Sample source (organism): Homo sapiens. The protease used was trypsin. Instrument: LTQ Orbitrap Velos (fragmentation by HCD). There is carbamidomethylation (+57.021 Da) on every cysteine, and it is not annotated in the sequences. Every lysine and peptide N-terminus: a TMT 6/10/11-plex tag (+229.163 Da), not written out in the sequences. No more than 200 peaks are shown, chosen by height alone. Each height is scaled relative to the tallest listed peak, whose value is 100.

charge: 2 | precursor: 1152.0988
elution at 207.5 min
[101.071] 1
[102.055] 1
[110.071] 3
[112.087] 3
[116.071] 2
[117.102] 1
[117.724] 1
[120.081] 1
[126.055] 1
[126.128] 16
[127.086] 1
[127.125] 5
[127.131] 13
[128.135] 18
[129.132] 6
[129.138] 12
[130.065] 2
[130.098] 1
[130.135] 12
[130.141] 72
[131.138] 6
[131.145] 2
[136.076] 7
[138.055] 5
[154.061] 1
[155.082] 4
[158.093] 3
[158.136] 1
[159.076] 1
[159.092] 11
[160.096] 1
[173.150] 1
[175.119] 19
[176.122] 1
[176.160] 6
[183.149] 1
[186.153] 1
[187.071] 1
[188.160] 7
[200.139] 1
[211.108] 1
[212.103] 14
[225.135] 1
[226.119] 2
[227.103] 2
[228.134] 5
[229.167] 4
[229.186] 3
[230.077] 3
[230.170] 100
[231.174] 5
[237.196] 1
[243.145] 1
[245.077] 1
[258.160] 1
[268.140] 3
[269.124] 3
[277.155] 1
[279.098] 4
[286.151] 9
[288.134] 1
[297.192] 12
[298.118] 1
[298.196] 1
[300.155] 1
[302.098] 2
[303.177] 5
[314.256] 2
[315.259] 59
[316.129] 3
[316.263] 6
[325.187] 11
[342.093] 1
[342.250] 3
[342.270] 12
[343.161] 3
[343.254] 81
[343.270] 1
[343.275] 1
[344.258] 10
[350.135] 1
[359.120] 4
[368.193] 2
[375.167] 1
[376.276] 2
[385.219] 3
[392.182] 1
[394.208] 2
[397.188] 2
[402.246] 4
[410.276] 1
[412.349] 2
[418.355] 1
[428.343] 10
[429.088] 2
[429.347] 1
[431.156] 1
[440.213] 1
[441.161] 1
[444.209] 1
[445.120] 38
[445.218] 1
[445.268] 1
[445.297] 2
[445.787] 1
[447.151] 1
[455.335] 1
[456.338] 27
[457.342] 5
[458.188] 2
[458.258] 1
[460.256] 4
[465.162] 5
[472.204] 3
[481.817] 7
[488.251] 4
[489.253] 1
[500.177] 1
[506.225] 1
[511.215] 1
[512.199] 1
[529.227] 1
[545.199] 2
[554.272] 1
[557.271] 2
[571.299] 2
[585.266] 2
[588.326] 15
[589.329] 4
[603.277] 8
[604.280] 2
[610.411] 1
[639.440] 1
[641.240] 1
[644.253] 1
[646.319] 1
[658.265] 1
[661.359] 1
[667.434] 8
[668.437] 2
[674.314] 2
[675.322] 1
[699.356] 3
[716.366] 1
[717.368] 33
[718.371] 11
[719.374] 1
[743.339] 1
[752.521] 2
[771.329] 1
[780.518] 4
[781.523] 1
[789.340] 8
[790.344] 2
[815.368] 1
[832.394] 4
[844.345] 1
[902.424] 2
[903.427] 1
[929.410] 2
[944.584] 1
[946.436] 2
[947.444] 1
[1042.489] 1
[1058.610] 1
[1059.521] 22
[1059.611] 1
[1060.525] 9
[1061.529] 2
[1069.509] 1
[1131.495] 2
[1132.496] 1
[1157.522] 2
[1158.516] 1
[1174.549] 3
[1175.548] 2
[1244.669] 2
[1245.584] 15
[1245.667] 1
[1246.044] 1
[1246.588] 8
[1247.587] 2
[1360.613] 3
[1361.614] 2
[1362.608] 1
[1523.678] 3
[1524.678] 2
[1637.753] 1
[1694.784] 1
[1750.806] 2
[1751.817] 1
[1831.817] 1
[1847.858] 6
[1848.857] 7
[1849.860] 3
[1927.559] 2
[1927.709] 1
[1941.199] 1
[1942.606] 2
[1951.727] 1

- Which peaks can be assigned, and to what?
  175.119: y1; 303.177: y2; 402.246: y3; 588.326: y4; 717.368: y5; 832.394: y6; 946.436: y7; 1059.521: y8; 1174.549: y9; 1245.584: y10; 1360.613: y11; 1523.678: y12; 1750.806: y15; 1847.858: y16; 343.254: b1; 456.338: b2; 610.411: b4; 667.434: b5; 780.518: b6; 1058.610: b8; 1244.669: b10; 158.093: y1-NH3; 286.151: y2-NH3; 385.219: y3-NH3; 571.299: y4-NH3; 699.356: y5-H2O; 815.368: y6-NH3; 929.410: y7-NH3; 1042.489: y8-NH3; 1157.522: y9-NH3; 315.259: a1; 428.343: a2; 639.440: a5; 752.521: a6; 127.086: internal-PG-CO; 155.082: internal-PG; 159.076: internal-DA-CO; 187.071: internal-DA; 200.139: internal-LN-CO; 212.103: internal-PGG; 228.134: internal-LN; 230.077: internal-ND; 245.077: internal-DE; 277.155: internal-IY; 279.098: internal-YD; 288.134: internal-EW-CO; 298.118: internal-EW-H2O; 300.155: internal-ADL; 302.098: internal-DAD; 316.129: internal-EW; 325.187: internal-IPGG; 343.161: internal-DLN; 350.135: internal-YDA; 359.120: internal-NDE; 392.182: internal-IYD; 431.156: internal-DEW; 458.188: internal-DLND; 465.162: internal-YDAD; 472.204: internal-LNDE; 488.251: internal-PGGIY; 545.199: internal-NDEW; 603.277: internal-PGGIYD; 101.071: imm Q; 102.055: imm E; 112.087: imm R-NH3; 136.076: imm Y; 159.092: imm W; 230.170: tag ion; 126.128: reporter ion; 127.125: reporter ion; 127.131: reporter ion; 128.135: reporter ion; 129.132: reporter ion; 129.138: reporter ion; 130.135: reporter ion; 130.141: reporter ion; 131.138: reporter ion; 131.145: reporter ion; 160.096: imm W 13C; 176.122: y1 13C; 231.174: tag ion 13C; 316.263: a1 13C; 344.258: b1 13C; 429.347: a2 13C; 457.342: b2 13C; 489.253: internal-PGGIY 13C; 589.329: y4 13C; 604.280: internal-PGGIYD 13C; 668.437: b5 13C; 718.371: y5 13C; 719.374: y5 13C2; 781.523: b6 13C; 947.444: y7 13C; 1059.611: b8 13C; 1060.525: y8 13C; 1061.529: y8 13C2; 1158.516: y9-NH3 13C; 1175.548: y9 13C; 1245.667: b10 13C; 1246.588: y10 13C; 1247.587: y10 13C2; 1361.614: y11 13C; 1362.608: y11 13C2; 1524.678: y12 13C; 1751.817: y15 13C; 1848.857: y16 13C; 1849.860: y16 13C2

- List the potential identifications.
  - IIPGGIYDADLNDEWVQR: confident

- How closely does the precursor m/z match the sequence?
  The calculated m/z comes out at 1152.0971, for an error of +1.5 ppm.